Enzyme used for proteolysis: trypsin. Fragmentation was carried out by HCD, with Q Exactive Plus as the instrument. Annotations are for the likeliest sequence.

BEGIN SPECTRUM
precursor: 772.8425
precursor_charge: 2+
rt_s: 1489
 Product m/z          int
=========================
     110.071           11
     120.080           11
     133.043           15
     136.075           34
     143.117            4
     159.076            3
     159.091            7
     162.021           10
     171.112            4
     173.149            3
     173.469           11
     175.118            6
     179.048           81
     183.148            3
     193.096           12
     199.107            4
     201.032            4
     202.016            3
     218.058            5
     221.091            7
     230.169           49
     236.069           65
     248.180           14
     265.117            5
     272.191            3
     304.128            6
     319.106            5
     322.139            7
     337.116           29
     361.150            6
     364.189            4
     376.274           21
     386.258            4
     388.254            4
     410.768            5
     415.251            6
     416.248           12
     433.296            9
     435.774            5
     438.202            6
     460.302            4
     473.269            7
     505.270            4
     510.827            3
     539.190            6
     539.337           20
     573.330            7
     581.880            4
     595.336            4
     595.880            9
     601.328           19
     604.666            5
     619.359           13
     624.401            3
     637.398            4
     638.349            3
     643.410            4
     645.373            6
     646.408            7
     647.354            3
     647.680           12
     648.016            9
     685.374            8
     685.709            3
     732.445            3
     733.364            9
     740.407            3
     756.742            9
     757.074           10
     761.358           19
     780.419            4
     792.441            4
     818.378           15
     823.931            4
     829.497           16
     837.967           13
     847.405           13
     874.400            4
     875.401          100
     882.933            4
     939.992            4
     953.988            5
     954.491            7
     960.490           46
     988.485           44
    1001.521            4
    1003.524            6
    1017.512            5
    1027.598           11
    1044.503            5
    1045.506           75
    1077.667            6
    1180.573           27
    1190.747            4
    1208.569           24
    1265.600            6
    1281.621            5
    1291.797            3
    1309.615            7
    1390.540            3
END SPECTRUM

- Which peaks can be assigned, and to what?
  y(1) (179.048) | y(2) (236.069) | y(3) (337.116) | b(1) (416.248) | b(2) (473.269) | b(3) (601.328) | b(4) (761.358) | b(5) (818.378) | b(6) (875.401) | b(7) (988.485) | b(8) (1045.506) | b(9) (1208.569) | b(10) (1309.615) | y(2)-H2O (218.058) | y(3)-H2O (319.106) | y(5)-H2O (539.190) | a(1) (388.254) | a(3) (573.330) | a(4) (733.364) | a(6) (847.405) | a(7) (960.490) | a(8) (1017.512) | a(9) (1180.573) | a(10) (1281.621) | internal GI-CO (143.117) | internal TG (159.076) | internal GI (171.112) | internal GY-CO (193.096) | internal GY (221.091) | internal YT (265.117) | internal GYT-H2O (304.128) | internal GYT (322.139) | immonium C(cam) (133.043) | immonium Y (136.075) | immonium W (159.091) | whole tag (230.169)

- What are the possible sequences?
  (tmt)-WGQC(cam)GGIGYTGC(cam) - 99%

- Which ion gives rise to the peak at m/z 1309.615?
  The peak at m/z 1309.615 belongs to b(10), i.e. the first 10 residues (WGQCGGIGYT), charge 1+.